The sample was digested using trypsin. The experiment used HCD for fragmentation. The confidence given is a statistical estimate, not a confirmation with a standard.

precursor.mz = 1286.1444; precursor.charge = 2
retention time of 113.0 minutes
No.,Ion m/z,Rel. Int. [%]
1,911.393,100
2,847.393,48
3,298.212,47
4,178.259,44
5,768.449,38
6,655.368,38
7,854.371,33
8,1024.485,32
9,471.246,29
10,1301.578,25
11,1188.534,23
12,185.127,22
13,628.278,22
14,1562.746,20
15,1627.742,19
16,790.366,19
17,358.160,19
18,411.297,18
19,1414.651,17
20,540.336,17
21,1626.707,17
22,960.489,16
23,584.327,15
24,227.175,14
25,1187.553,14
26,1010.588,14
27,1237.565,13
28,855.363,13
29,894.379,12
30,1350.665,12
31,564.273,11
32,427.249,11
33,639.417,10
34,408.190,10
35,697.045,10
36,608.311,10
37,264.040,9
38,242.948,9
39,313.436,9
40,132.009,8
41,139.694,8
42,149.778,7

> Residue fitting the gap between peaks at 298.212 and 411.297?
A residue mass of 113.084, that of leucine or isoleucine (L/I), matches the observed gap of 113.085.

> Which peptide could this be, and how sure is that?
AILLEDIIEM[+15.9949]LNYLGPEGYM[+15.9949]NK
Confidence: 99%

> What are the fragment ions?
408.19: y3 +M[+15.9949]NK | 628.28: y5 +GY | 854.37: y7 +PE | 911.39: y8 +G | 1024.49: y9 +L | 1187.55: y10 +Y | 1301.58: y11 +N | 1414.65: y12 +L | 185.13: b2 +AI | 298.21: b3 +L | 411.30: b4 +L | 540.34: b5 +E | 655.37: b6 +D | 768.45: b7 +I | 1010.59: b9 +IE | 847.39: y8-64 | 894.38: y8-17 | 1350.67: y12-64 | 227.18: int(IL) | 358.16: int(LED) | 471.25: int(LLED)